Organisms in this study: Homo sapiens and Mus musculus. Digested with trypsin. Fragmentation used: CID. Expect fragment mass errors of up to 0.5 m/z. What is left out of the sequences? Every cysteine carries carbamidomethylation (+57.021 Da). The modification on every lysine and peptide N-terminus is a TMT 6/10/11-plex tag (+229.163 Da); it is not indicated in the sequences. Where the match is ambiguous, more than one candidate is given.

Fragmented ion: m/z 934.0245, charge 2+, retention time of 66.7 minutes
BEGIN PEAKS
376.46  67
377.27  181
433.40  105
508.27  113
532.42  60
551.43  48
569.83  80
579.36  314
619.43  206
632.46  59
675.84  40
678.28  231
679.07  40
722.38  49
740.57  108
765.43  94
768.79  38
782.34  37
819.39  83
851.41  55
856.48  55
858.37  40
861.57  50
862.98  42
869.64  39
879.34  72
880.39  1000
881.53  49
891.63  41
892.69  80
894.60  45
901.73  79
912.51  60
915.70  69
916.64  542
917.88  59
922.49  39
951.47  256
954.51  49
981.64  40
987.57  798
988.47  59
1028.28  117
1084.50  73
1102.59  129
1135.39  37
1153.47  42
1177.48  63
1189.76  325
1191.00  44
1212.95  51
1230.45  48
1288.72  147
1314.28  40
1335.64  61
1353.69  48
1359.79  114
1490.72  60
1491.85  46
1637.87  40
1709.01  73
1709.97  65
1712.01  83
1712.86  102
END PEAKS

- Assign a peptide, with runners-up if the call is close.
  * FMAVSDAPSLSVGK (99%)

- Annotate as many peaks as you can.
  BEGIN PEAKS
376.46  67 unknown
377.27  181 b1
433.40  105 y2
508.27  113 b2
532.42  60 y3
551.43  48 a3
569.83  80 unknown
579.36  314 b3
619.43  206 y4
632.46  59 unknown
675.84  40 unknown
678.28  231 b4
679.07  40 unknown
722.38  49 unknown
740.57  108 unknown
765.43  94 b5
768.79  38 unknown
782.34  37 unknown
819.39  83 y6
851.41  55 unknown
856.48  55 unknown
858.37  40 unknown
861.57  50 unknown
862.98  42 unknown
869.64  39 unknown
879.34  72 unknown
880.39  1000 b6
881.53  49 b6 iso1
891.63  41 unknown
892.69  80 unknown
894.60  45 unknown
901.73  79 unknown
912.51  60 unknown
915.70  69 unknown
916.64  542 y7
917.88  59 unknown
922.49  39 unknown
951.47  256 b7
954.51  49 unknown
981.64  40 unknown
987.57  798 y8
988.47  59 y8 iso1
1028.28  117 unknown
1084.50  73 unknown
1102.59  129 y9
1135.39  37 unknown
1153.47  42 unknown
1177.48  63 unknown
1189.76  325 y10
1191.00  44 unknown
1212.95  51 unknown
1230.45  48 unknown
1288.72  147 y11
1314.28  40 unknown
1335.64  61 b11
1353.69  48 unknown
1359.79  114 y12
1490.72  60 y13
1491.85  46 unknown
1637.87  40 unknown
1709.01  73 unknown
1709.97  65 unknown
1712.01  83 unknown
1712.86  102 unknown
END PEAKS

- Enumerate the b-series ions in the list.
  b1, b2, b3, b4, b5, b6, b7 and b11.